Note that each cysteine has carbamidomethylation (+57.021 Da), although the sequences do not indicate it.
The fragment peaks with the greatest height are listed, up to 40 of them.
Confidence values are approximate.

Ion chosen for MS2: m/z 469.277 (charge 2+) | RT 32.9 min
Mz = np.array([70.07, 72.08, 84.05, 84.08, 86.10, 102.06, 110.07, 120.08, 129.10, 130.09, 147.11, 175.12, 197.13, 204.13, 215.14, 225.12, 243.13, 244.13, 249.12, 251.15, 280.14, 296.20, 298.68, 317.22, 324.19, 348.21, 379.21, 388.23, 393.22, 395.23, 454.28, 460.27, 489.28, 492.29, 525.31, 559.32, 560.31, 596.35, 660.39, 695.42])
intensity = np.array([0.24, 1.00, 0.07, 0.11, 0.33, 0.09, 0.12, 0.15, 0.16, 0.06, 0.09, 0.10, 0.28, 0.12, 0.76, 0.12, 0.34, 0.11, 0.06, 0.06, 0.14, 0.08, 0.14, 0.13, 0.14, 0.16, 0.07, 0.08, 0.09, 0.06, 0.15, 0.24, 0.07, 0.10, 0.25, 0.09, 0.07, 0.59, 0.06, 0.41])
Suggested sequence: ELVAAHLGK (very strong, 99%)
PTMs: none | Formula: C42H72N12O12 | Calculated monoisotopic mass: 936.5393 Da | Matched intensity: 80% | Backbone bonds with an ion: 7 of 8 | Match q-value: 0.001
What each peak is: 72.08 [immonium V]; 215.14 [a2]; 596.35 [y6]; 695.42 [y7]; 243.13 [b2]; 86.10 [immonium L/I]; 525.31 [y5]; 460.27 [precursor-H2O++]; 129.10 [y1-H2O]; 348.21 [y7++]; 454.28 [y4]; 324.19 [b3-H2O]; 298.68 [y6++]; 280.14 [internal AAH]; 317.22 [y3]; 204.13 [y2]; 110.07 [immonium H]; 225.12 [b2-H2O]; 84.08 [immonium K-NH3]; 147.11 [y1]; 393.22 [internal AAHL]; 102.06 [a1]; 84.05 [immonium E-H2O]; 379.21 [internal VAAH]; 130.09 [y1-NH3]; 395.23 [b4-H2O]; 251.15 [internal HL]

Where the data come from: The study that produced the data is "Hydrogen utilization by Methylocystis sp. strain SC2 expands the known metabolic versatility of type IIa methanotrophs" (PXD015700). The sample was sourced from Methylocystis hydrogenophila. Digestion enzyme: trypsin. Instrument | Q Exactive.